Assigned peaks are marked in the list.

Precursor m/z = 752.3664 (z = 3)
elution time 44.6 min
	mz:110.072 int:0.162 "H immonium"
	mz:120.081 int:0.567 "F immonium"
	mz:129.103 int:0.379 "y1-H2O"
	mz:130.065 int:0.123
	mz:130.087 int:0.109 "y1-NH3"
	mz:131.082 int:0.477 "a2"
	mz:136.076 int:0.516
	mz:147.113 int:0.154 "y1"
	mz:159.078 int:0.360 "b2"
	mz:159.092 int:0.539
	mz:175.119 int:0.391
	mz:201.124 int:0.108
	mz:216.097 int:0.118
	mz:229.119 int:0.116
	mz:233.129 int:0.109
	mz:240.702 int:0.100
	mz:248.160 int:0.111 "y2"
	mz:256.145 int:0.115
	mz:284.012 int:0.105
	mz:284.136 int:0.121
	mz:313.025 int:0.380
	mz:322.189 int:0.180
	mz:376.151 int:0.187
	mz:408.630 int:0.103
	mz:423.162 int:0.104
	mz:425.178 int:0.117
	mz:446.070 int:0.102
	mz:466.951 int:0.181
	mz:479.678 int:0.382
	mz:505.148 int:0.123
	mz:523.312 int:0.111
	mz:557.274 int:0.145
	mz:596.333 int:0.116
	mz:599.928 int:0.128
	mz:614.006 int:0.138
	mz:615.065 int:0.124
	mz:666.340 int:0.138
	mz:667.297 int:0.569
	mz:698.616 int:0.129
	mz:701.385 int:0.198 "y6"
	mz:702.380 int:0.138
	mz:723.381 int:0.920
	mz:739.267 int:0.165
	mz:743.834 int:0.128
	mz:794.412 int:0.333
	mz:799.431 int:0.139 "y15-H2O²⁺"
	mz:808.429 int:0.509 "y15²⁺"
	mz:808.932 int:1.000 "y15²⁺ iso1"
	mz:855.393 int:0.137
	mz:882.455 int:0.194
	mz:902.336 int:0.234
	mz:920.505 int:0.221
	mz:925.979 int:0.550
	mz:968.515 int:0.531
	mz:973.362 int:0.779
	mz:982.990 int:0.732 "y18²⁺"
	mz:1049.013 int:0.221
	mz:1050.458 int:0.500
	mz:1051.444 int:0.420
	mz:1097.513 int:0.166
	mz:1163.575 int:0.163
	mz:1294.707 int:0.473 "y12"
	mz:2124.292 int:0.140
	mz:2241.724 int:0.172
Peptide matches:
1) SAMDSFPSHPQTPGLPDLQTK picked at isotope +1 - 0.90
Share of listed intensity explained: 31%; Backbone bonds with an ion: 7 of 20

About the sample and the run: The biological source of the sample is Homo sapiens. The sample was digested using trypsin. The peptide ions were fragmented by HCD.